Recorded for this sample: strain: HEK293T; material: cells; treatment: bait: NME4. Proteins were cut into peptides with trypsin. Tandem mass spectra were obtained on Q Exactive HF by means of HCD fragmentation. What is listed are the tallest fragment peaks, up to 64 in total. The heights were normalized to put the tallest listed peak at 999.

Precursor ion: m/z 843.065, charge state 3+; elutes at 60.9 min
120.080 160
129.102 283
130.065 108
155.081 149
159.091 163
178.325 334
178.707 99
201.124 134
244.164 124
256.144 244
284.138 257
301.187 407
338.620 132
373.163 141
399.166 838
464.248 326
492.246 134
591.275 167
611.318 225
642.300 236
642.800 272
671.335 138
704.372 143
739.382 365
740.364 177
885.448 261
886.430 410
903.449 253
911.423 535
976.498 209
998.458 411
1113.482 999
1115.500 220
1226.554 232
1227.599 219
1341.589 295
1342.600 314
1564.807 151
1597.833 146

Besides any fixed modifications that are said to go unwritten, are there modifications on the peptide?
Yes, it bears deamidation on N13.

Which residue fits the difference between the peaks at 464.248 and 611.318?
Measured gap 147.070 versus residue mass 147.068: a match to phenylalanine (F).

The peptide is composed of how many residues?
The peptide has 23 residues.

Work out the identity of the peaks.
[(244.16, "y2 +PK"), (301.19, "y3 +G"), (464.25, "y4 +Y"), (611.32, "y5 +F"), (739.38, "y7 +GA"), (911.42, "y9 +GD"), (998.46, "y10 +S"), (1113.48, "y11 +N(+0.98)"), (1226.55, "y12 +L"), (1341.59, "y13 +D"), (903.45, "b8"), (129.10, "y1-H2O"), (885.45, "b8-H2O"), (886.43, "b8-NH3"), (492.25, "b9-NH3++"), (642.30, "b11-H2O++"), (642.80, "b11-NH3++"), (155.08, "int. GP"), (256.14, "int. PW-CO"), (284.14, "int. PW"), (399.17, "int. PWD"), (120.08, "immonium F"), (159.09, "immonium W"), (1342.60, "y13 13C")]

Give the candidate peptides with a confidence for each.
QALKEFGEPWDLN(+0.98)SGDGAFYGPK
Match confidence: 99%